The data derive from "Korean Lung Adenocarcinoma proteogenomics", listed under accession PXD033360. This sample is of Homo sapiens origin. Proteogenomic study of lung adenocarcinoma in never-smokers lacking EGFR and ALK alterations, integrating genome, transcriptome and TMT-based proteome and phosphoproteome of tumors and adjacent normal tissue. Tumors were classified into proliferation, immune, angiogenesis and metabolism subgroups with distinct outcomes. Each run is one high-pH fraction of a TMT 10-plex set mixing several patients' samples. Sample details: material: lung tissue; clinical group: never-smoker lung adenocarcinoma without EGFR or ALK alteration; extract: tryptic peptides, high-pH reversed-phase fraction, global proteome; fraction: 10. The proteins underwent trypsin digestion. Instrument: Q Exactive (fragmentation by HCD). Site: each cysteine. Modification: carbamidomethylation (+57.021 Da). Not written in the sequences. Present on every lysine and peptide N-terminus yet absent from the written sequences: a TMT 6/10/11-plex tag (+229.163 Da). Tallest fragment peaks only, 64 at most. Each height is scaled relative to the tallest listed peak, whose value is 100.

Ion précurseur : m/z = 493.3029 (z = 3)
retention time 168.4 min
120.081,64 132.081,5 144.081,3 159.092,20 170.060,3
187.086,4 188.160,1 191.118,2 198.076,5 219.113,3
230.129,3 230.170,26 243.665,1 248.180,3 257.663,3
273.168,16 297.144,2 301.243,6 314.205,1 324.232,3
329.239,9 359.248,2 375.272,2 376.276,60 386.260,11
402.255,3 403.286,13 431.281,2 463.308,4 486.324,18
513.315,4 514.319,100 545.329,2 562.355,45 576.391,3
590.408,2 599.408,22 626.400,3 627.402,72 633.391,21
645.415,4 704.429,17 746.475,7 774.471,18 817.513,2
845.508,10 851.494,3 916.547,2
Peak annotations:
* 120.081 = immonium F
* 159.092 = immonium W
* 191.118 = internal-FA-CO
* 219.113 = internal-FA
* 230.170 = cleaved tag
* 273.168 = y2-NH3 2+
* 301.243 = a1
* 329.239 = b1
* 359.248 = y1-NH3
* 376.276 = y1
* 386.260 = b2
* 486.324 = a3
* 514.319 = b3
* 545.329 = y2-NH3
* 562.355 = y2
* 599.408 = a4
* 627.402 = b4
* 633.391 = y3
* 704.429 = y4
* 746.475 = a5
* 774.471 = b5
* 817.513 = a6
* 845.508 = b6
* 851.494 = y5
* 916.547 = b7
Assignment: VGQLFAAWK
Conf.: fairly confident
Runners-up: VGQIFAAWK - doubtful
These differ only by I and L, which have the same mass.
Modified residues: only the fixed ones | Theoretical neutral mass: 1476.8859 Da | Precursor error: +0.7 ppm | Bond coverage: 8 of 8 | Neutral mass: 1476.887 Da